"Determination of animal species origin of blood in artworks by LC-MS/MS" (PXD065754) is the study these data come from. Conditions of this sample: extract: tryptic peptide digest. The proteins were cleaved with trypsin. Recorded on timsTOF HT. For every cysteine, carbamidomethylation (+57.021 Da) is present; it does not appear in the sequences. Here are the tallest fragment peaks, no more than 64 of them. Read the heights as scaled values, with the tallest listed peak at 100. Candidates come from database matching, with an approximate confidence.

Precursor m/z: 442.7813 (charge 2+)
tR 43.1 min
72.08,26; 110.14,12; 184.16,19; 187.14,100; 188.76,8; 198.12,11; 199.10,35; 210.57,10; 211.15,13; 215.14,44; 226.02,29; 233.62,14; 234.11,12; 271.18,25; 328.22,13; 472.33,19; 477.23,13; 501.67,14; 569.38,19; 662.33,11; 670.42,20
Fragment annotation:
| m/z | ion |
|---|---|
| 472.33 | y4 |
| 569.38 | y5 +P |
| 670.42 | y6 +T |
| 215.14 | b2 +TL |
| 271.18 | y2-NH3 |
| 187.14 | a2 |
| 211.15 | internal PL |
Hits:
- TLTPLALR	more likely than not, 65%